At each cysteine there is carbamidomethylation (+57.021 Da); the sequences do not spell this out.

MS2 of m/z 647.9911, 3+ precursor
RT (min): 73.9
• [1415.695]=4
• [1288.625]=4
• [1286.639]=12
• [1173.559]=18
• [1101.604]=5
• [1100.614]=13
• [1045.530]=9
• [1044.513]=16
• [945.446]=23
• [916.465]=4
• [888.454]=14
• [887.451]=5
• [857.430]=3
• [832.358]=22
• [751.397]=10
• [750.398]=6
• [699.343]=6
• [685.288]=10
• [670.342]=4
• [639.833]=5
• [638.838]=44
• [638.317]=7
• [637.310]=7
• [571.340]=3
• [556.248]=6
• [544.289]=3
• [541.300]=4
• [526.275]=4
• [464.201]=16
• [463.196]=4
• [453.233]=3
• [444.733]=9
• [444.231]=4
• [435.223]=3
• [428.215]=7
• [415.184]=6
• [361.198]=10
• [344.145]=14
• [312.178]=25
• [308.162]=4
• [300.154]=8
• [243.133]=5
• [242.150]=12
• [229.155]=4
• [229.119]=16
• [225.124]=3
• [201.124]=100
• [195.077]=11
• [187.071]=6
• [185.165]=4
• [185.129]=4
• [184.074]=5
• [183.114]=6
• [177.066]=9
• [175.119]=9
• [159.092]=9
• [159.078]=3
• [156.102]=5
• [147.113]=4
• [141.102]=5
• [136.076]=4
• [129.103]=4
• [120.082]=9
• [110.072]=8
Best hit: DIDALQLEVLFEEDHR, probability 99%
Monoisotopic mass: 1940.9480 Da; Explained intensity: 59%; Bonds covered: 12 of 15; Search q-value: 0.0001; Taxon: Danio rerio; Precursor neutral mass: 1940.951 Da
Interpreted peaks: 110.072 is Imm-H, 120.082 is Imm-F, 159.078 is int(DA-CO), 175.119 is y1, 185.129 is int(AL), 187.071 is int(DA), 201.124 is a2, 225.124 is int(LE-H2O), 229.119 is b2, 242.150 is int(LQ), 243.133 is int(LE), 300.154 is int(IDA), 312.178 is y2, 344.145 is b3, 415.184 is b4, 428.215 is int(DALQ), 556.248 is y4, 638.317 is b6-H2O, 685.288 is y5, 699.343 is y11-NH3^2, 751.397 is b7-H2O, 832.358 is y6, 857.430 is y14^2, 945.446 is y7, 1044.513 is y8, 1173.559 is y9, 1286.639 is y10

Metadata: The sample was sourced from Danio rerio. Experimental condition: material: gastrointestinal tract. Proteins were subjected to digestion with trypsin. Mass spectrometer Q Exactive HF, fragmentation HCD.